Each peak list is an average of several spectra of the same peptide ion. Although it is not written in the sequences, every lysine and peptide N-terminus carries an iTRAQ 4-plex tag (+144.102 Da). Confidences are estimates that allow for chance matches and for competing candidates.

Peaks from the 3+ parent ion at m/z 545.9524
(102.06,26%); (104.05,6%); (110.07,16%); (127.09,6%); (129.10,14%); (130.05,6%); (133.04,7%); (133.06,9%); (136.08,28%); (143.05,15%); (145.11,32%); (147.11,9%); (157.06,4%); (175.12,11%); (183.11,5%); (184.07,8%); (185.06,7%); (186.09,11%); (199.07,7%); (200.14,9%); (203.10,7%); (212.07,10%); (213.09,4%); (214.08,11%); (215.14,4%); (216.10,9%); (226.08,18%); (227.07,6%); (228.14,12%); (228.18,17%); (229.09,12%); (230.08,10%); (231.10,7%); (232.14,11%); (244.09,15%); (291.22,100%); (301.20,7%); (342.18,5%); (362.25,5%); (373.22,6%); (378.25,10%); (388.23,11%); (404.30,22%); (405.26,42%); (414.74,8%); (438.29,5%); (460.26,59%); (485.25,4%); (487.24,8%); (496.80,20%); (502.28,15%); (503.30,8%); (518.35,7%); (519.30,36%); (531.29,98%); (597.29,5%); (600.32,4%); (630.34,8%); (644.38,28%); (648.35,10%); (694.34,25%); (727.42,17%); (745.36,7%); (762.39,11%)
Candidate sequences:
* SIDALTENENNK	99%
Modified residues: only the fixed ones | Chemical formula: C62[13C]6H114N18[15N]2O26 | Matched intensity: 63%
Peaks accounted for:
(102.06,26%) Imm-E; (104.05,6%) ?; (110.07,16%) ?; (127.09,6%) ?; (129.10,14%) ?; (130.05,6%) ?; (133.04,7%) ?; (133.06,9%) ?; (136.08,28%) ?; (143.05,15%) ?; (145.11,32%) intact tag; (147.11,9%) ?; (157.06,4%) ?; (175.12,11%) ?; (183.11,5%) ?; (184.07,8%) ?; (185.06,7%) ?; (186.09,11%) ?; (199.07,7%) ?; (200.14,9%) ?; (203.10,7%) TE-CO internal; (212.07,10%) ?; (213.09,4%) TE-H2O internal; (214.08,11%) ?; (215.14,4%) LT internal; (216.10,9%) EN-CO internal; (226.08,18%) EN-H2O internal; (227.07,6%) ?; (228.14,12%) ?; (228.18,17%) ?; (229.09,12%) NN internal; (230.08,10%) ?; (231.10,7%) TE internal; (232.14,11%) b1; (244.09,15%) EN internal; (291.22,100%) y1; (301.20,7%) ?; (342.18,5%) ?; (362.25,5%) ?; (373.22,6%) ?; (378.25,10%) ?; (388.23,11%) y2-NH3; (404.30,22%) ?; (405.26,42%) y2; (414.74,8%) ?; (438.29,5%) ?; (460.26,59%) b3; (485.25,4%) ?; (487.24,8%) ?; (496.80,20%) ?; (502.28,15%) y3-NH3; (503.30,8%) a4; (518.35,7%) ?; (519.30,36%) y3; (531.29,98%) b4; (597.29,5%) ?; (600.32,4%) ?; (630.34,8%) y4-H2O; (644.38,28%) b5; (648.35,10%) y4; (694.34,25%) y11-NH3 2+; (727.42,17%) b6-H2O; (745.36,7%) y5-NH3; (762.39,11%) y5

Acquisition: The biological source of the sample is Plasmodium falciparum. Fragmentation used: HCD.